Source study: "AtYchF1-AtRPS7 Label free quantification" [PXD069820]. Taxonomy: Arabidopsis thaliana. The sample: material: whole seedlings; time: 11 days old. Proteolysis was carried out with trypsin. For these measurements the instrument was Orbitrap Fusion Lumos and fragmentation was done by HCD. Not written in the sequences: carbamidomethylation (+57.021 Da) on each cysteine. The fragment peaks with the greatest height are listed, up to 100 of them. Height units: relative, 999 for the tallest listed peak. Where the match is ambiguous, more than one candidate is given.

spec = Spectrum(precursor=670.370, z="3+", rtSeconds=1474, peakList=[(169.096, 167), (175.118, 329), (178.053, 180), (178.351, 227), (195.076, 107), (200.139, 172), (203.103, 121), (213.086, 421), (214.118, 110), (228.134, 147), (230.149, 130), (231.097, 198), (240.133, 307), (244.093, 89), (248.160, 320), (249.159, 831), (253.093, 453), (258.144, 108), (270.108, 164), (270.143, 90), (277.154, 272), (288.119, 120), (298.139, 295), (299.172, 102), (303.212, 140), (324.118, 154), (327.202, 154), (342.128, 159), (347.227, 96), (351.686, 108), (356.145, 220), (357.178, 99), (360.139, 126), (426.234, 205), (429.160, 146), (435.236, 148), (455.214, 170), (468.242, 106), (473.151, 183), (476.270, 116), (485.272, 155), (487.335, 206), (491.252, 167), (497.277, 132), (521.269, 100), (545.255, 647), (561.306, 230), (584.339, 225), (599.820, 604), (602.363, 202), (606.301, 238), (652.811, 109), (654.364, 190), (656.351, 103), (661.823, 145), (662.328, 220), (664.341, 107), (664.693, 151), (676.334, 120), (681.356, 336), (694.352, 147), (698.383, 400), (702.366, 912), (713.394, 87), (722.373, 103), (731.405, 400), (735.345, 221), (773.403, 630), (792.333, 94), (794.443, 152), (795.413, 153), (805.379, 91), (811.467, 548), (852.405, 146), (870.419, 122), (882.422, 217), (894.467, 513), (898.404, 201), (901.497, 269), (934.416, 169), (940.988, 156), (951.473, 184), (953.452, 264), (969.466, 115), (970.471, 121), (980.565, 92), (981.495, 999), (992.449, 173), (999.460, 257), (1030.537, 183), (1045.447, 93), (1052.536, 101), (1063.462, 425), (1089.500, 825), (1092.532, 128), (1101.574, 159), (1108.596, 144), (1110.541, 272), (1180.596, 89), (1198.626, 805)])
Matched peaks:
m/z 248.160: y2+ +TK
m/z 347.227: y3+ +V
m/z 476.270: y4+ +E
m/z 702.366: y6+ +PE
m/z 351.686: y6++
m/z 773.403: y7+ +A
m/z 901.497: y8+ +K
m/z 1030.537: y9+ +E
m/z 1101.574: y10+ +A
m/z 1198.626: y11+ +P
m/z 599.820: y11++
m/z 940.988: y17++
m/z 258.144: b2+ +KE
m/z 485.272: b4+ +NL
m/z 584.339: b5+ +V
m/z 698.383: b6+ +N
m/z 811.467: b7+ +I
m/z 1108.596: b10+ +PAE
m/z 654.364: b12++ +KA
m/z 240.133: b2-H2O+
m/z 468.242: b4-NH3+
m/z 681.356: b6-NH3+
m/z 794.443: b7-NH3+
m/z 230.149: a2+
m/z 664.693: precursor-NH3+++
m/z 298.139: int. PAE
m/z 327.202: int. NLV
m/z 356.145: int. PEE
m/z 357.178: int. ENL
m/z 426.234: int. PAEK
m/z 455.214: int. PEEV
Candidate: KENLVNIPAEKAPEEVTK (99%)
Mods: none
Elemental formula: C88H149N23O30
Explained intensity: 36%
Bonds covered: 14 of 17
Taxon: Arabidopsis thaliana
Observed mass: 2008.088 Da